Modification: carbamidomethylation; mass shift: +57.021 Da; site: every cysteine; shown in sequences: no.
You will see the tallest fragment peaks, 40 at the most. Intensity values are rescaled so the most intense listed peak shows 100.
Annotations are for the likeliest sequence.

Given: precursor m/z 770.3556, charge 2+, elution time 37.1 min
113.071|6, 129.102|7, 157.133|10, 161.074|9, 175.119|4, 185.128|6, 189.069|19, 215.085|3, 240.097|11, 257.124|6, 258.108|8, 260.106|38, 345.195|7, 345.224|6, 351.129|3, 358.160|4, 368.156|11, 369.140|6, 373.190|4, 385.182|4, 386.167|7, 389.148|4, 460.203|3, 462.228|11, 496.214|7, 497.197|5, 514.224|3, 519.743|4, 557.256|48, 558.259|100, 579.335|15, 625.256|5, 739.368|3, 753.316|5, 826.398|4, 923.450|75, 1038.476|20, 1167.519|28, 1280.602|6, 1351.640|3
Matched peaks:
157.133 → AI-CO internal
161.074 → a_2
175.119 → y_1
185.128 → AI internal
189.069 → b_2
260.106 → b_3
345.195 → a_4
345.224 → y_3
358.160 → IED internal
373.190 → b_4
462.228 → y_8^2+
519.743 → y_9^2+
579.335 → y_5
739.368 → y_6
826.398 → y_7
923.450 → y_8
1038.476 → y_9
1167.519 → y_10
1280.602 → y_11
1351.640 → y_12
Interpretation: GMAIEDPSCPHGIR (confidence 99%)
Monoisotopic mass: 1538.6970 Da
Mass error: -0.2 ppm
Explained intensity: 53%
Bonds covered: 10 of 13
Neutral mass: 1538.697 Da

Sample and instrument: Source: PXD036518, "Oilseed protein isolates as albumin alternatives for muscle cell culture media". Experimental condition: organism: Glycine max; material: soybean protein isolate; extract: alkaline extraction, acid precipitation, soluble at pH 7.2, ultrafiltration 3 kDa. Peptides were produced with trypsin as the protease. Spectra were recorded on Orbitrap Exploris 480 using HCD fragmentation.